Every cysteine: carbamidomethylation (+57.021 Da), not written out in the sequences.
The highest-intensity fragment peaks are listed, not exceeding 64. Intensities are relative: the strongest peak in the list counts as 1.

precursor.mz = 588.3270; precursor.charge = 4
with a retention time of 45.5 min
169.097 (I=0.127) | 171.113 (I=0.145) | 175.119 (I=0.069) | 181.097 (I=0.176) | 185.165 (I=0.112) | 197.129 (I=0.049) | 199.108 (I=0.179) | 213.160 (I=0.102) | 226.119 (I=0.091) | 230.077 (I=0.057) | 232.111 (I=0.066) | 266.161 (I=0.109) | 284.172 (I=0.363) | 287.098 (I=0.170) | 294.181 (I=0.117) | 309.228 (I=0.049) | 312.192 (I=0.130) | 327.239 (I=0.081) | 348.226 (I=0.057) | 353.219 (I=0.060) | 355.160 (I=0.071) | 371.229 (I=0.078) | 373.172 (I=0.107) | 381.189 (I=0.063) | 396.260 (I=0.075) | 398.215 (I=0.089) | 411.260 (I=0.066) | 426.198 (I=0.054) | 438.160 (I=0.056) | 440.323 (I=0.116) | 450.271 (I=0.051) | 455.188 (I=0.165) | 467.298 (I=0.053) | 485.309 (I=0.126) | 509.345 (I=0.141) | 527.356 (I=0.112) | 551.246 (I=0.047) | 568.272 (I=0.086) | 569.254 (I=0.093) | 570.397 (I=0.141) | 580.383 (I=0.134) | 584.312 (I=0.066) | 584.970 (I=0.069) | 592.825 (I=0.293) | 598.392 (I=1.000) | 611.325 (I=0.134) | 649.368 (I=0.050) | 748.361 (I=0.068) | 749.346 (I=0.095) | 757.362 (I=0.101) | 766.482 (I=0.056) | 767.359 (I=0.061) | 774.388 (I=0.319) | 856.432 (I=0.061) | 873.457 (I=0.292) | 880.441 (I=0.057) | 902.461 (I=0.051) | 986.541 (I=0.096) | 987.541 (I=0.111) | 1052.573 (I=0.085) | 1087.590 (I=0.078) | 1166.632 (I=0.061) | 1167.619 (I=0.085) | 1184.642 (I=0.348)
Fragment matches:
  284.172 y2 +HK
  398.215 y3 +N
  611.325 y5 +NV
  774.388 y6 +Y
  873.457 y7 +V
  986.541 y8 +I
  1087.590 y9 +T
  1184.642 y10 +P
  592.825 y10++
  649.368 y11++ +L
  327.239 b3 +KVV
  440.323 b4 +I
  527.356 b5 +S
  598.392 b6 +A
  348.226 b7++ +P
  766.482 b8 +A
  1052.573 b11 +GND
  266.161 y2-H2O
  381.189 y3-NH3
  757.362 y6-NH3
  856.432 y7-NH3
  1166.632 y10-H2O
  1167.619 y10-NH3
  584.312 y10-NH3++
  309.228 b3-H2O
  509.345 b5-H2O
  580.383 b6-H2O
  570.397 a6
  169.097 AP internal
  171.113 PT-CO internal
  181.097 PT-H2O internal
  185.165 VI-CO internal
  199.108 PT internal
  213.160 VI internal
  226.119 PAG internal
  230.077 ND internal
  287.098 GND internal
  294.181 LPT-H2O internal
  312.192 LPT internal
  371.229 VISA internal
  411.260 PTIV internal
  455.188 PAGND internal
  568.272 PAGNDL internal
  987.541 y8 isotope
Suggested sequence: KVVISAPAGNDLPTIVYNVNHK as its M+1 isotope
Probability correct: 85%
Elemental formula: C106H173N29O31

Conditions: The proteins underwent trypsin digestion. Mass spectrometer used: Q Exactive HF.